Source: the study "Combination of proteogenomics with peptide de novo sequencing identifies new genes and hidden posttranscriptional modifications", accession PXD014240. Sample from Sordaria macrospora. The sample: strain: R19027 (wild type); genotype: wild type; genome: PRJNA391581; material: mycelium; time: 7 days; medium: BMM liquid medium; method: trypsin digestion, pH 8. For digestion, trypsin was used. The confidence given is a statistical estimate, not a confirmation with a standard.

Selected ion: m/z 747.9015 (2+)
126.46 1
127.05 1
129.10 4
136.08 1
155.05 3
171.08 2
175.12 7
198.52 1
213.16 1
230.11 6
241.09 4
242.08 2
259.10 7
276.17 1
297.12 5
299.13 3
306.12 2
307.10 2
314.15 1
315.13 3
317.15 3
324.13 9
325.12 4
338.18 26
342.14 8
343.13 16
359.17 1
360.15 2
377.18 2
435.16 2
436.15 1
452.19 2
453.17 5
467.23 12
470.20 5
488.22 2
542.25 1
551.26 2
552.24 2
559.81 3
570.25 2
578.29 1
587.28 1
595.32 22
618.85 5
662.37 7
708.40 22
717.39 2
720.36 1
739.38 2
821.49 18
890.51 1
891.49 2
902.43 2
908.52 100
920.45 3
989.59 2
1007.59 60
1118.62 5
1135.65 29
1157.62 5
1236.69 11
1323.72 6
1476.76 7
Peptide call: GNSTQVSLIKEYR 0.99
Mods: none | Calculated mass: 1493.7838 Da | Explained intensity: 85% | Cleavages seen: 11 of 12 | Organism: Sordaria macrospora
Ion assignments: {"y1+": 175.12, "y2+": 338.18, "y3+": 467.23, "y4+": 595.32, "y5+": 708.40, "y6+": 821.49, "y7+": 908.52, "y8+": 1007.59, "y9+": 1135.65, "y10+": 1236.69, "y10++": 618.85, "y11+": 1323.72, "y11++": 662.37, "b3+": 259.10, "b4+": 360.15, "b5+": 488.22, "b6+": 587.28, "b11+": 1157.62, "y4-NH3+": 578.29, "y7-H2O+": 890.51, "y7-NH3+": 891.49, "y8-H2O+": 989.59, "y9-NH3+": 1118.62, "y9-NH3++": 559.81, "b2-NH3+": 155.05, "b3-H2O+": 241.09, "b3-NH3+": 242.08, "b4-H2O+": 342.14, "b4-NH3+": 343.13, "b5-H2O+": 470.20, "b6-NH3+": 570.25, "parent-NH3++": 739.38, "internal-TQ": 230.11, "internal-STQ-H2O": 299.13, "internal-STQ": 317.15, "imm Y": 136.08}